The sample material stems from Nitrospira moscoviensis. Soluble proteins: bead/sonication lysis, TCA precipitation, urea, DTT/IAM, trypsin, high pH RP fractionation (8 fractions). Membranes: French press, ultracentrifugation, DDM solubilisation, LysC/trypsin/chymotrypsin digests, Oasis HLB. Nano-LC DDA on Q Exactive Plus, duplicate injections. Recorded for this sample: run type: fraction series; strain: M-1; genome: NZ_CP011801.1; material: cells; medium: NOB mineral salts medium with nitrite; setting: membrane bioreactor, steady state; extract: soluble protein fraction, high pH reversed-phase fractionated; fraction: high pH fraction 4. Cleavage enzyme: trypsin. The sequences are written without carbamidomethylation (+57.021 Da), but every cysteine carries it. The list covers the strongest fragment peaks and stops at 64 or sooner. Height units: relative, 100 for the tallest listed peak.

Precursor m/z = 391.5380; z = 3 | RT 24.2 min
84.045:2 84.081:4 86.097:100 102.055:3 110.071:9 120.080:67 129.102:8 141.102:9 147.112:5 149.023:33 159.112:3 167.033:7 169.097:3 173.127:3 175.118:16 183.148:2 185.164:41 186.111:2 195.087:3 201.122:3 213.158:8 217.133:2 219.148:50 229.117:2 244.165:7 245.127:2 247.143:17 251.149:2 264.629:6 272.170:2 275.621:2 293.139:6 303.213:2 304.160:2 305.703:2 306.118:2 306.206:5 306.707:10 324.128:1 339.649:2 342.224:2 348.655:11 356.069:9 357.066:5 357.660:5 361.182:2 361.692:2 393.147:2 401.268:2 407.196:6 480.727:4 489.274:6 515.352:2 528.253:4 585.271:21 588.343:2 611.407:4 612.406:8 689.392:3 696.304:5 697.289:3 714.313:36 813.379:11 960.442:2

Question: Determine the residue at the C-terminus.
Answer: Arginine [R].

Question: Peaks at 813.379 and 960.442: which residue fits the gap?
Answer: The spacing comes out at 147.063. That corresponds to phenylalanine (F), residue mass 147.068.

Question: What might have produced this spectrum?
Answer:
1. IVFVEGHSER (very high)

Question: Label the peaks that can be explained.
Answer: 84.045 imm. E-H2O, 86.097 imm. L/I, 102.055 imm. E, 110.071 imm. H, 120.080 imm. F, 175.118 y1, 185.164 a2, 195.087 internal GH, 201.122 internal VE-CO, 213.158 b2, 219.148 internal VF-CO, 229.117 internal VE, 247.143 internal VF, 264.629 y4²⁺, 293.139 y5²⁺, 304.160 y2, 306.118 internal EGH-H2O, 324.128 internal EGH, 348.655 y6-H2O²⁺, 357.660 y6²⁺, 407.196 y7²⁺, 480.727 y8²⁺, 528.253 y4, 585.271 y5, 696.304 y6-H2O, 697.289 y6-NH3, 714.313 y6, 813.379 y7, 960.442 y8

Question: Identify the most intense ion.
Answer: The identity of the m/z 86.097 peak is imm. L/I: the immonium ion of leucine or isoleucine.

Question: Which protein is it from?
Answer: Uncharacterized protein (NITMOv2_1173, A0A0K2G9R6), residues 209 to 218.

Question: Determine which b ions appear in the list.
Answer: b2.

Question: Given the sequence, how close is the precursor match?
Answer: With a calculated m/z of 391.5401, the error comes to -5.4 ppm.